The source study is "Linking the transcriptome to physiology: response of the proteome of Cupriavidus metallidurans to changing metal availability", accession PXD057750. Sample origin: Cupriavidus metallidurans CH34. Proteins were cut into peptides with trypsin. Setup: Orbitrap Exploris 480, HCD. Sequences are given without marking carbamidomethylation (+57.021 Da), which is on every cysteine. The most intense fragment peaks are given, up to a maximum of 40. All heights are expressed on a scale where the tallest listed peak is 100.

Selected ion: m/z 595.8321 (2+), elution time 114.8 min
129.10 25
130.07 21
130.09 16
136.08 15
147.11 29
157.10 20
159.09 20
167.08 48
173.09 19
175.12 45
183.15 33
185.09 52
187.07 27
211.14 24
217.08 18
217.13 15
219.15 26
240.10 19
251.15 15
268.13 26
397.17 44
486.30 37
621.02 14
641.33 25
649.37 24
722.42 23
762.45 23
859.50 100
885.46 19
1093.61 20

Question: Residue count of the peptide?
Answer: 10 residues long.

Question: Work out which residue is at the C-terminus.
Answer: Arginine [R].

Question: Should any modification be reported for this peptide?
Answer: The answer is no.

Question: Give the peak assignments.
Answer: y7 at 859.50, b2 at 185.09, b2-H2O at 167.08, y1 at 175.12, y4 at 486.30, int. PL-CO at 183.15, int. PL at 211.14, y5 at 649.37, y6 at 762.45, a2 at 157.10, y9 at 1093.61, b8-H2O at 885.46, imm(Y) at 136.08

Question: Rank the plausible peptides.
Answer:
#1 PSFPLYPTLR (near certain)

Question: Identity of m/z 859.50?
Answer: Assignment for m/z 859.50: y7, i.e. the last 7 residues (PLYPTLR), charge 1+.